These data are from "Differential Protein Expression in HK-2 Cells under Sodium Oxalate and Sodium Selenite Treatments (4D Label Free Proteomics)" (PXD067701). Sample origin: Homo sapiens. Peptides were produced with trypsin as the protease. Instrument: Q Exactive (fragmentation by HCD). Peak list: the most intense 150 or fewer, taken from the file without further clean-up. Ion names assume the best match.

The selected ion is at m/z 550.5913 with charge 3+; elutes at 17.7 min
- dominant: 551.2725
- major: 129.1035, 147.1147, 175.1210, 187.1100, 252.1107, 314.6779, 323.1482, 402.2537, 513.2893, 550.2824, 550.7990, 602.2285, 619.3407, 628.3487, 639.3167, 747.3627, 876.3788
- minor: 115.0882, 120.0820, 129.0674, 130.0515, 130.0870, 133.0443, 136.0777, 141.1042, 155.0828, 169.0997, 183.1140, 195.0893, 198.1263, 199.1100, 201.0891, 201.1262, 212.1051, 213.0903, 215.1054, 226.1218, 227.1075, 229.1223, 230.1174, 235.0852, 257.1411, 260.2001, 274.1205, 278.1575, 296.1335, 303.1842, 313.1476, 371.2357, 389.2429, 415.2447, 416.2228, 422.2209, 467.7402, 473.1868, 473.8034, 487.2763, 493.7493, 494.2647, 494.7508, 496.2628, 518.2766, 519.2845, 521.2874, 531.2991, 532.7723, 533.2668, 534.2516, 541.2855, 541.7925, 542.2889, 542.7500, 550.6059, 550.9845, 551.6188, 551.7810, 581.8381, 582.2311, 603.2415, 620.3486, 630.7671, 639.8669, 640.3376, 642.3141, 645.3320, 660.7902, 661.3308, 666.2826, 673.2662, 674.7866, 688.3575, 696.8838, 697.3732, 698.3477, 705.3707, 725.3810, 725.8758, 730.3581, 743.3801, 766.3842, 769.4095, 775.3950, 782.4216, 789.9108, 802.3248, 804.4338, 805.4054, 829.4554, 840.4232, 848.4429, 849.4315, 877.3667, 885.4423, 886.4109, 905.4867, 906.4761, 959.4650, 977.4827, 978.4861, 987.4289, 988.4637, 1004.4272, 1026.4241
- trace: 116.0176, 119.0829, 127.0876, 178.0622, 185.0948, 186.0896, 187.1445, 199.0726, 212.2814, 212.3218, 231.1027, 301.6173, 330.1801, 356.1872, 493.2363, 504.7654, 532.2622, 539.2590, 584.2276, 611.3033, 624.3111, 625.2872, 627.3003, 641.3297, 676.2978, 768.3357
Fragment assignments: 129.1035: y1-H2O | 130.0870: y1-NH3 | 133.0443: C(cam) immonium | 141.1042: a2 | 147.1147: y1 | 169.0997: b2 | 260.2001: y2 | 313.1476: b4 | 371.2357: y3-H2O | 389.2429: y3 | 473.1868: b5 | 518.2766: y4 | 519.2845: y4 13C | 584.2276: b6-H2O | 602.2285: b6 | 619.3407: y5 | 620.3486: y5 13C | 660.7902: y11-NH3^2+ | 673.2662: b7 | 730.3581: y6-NH3 | 768.3357: y14-NH3^2+ | 802.3248: b8 | 848.4429: y7 | 959.4650: y8-H2O | 977.4827: y8 | 978.4861: y8 13C
Putative peptide: PASGC[+57.0215]EAETQTEELK 0.99
Modified residues: carbamidomethylation on C5
Chemical formula: C66H108N18O29S
Matched intensity: 18%
Cleavages seen: 11 of 14
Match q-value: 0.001
From protein: Cation-independent mannose-6-phosphate receptor (IGF2R, P11717)
Measured neutral mass: 1648.752 Da
Order not shown by the fragments: P1-A2, S3-G4, T9-Q10